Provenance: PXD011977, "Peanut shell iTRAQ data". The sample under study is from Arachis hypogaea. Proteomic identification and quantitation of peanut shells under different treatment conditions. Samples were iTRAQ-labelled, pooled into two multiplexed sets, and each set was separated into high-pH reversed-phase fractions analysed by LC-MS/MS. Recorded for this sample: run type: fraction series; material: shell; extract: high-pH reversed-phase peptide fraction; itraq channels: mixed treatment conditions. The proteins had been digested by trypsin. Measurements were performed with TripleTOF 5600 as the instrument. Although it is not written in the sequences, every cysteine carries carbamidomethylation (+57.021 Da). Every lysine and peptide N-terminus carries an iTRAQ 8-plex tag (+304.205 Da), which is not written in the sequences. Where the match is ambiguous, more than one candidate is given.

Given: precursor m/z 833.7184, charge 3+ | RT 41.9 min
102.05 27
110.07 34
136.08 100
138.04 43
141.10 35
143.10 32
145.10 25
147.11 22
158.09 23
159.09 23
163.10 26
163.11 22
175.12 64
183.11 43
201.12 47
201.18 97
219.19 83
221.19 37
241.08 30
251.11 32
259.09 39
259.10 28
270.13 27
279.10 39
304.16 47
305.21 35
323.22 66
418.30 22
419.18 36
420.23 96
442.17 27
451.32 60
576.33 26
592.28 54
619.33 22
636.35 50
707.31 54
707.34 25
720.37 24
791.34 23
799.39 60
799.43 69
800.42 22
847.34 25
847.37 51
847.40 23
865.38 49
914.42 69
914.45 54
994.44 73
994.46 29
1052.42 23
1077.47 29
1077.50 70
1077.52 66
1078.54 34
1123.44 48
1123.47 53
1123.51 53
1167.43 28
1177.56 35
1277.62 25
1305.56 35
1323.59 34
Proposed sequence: DGDDGTEEVTVYDYFVNTR
Reliability: very high, 99%
Modified residues: only the fixed ones
Chemical formula: C101[13C]7H159N26[15N]O41
Error: -2.3 ppm
Cleavages seen: 12 of 18
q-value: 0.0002
Protein match: Protein argonaute (Ahy_B04g068985, A0A444ZB98)
Location: 345-363
Species: Arachis hypogaea
Observed mass: 2498.133 Da
Residues whose order the peaks leave open: G2-D3, G5-T6, D13-Y14, F15-T18
Peak annotations:
y1: 175.12
y5: 636.35
y7: 914.42
y8: 1077.50
y10: 1277.62
b1: 420.23
b3: 592.28
b4: 707.31
b6: 865.38
b7: 994.44
b8: 1123.47
b10: 1323.59
y1-NH3: 158.09
b6-H2O: 847.37
b10-H2O: 1305.56
immonium E: 102.05
immonium Y: 136.08
tag ion: 305.21